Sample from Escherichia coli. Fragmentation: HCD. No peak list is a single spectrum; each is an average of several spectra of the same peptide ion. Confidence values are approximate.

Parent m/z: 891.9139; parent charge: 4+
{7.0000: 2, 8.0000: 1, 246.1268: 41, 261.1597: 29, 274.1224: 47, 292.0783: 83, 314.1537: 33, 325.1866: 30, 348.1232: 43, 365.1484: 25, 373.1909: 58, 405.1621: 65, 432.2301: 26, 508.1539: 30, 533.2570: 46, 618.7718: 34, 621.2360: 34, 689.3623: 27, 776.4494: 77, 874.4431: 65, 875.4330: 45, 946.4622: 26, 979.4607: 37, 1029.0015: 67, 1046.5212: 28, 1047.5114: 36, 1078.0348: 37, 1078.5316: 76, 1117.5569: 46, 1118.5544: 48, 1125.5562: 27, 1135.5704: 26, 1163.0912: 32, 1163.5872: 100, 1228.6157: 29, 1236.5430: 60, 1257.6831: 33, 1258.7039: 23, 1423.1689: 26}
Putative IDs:
1. SEMC[+57.0215]LVMEQMGLVVEAHHHEVATAGQN[+0.9840]EVATR: 0.85
Cleavages seen: 12 of 31 | From protein: Glutamine synthetase (glnA, P0A9C5) | Position in protein: 194-225 | Protein's organism: Escherichia coli
Annotated peaks: {"348.1232": "b3", "373.1909": "int C[+57.0215]LV", "405.1621": "int MC[+57.0215]L", "508.1539": "b4", "621.2360": "b5", "875.4330": "y8", "946.4622": "y9", "979.4607": "y18++", "1029.0015": "y19++", "1047.5114": "y10", "1078.5316": "y20++", "1118.5544": "y11", "1163.5872": "y22++", "1423.1689": "y26++"}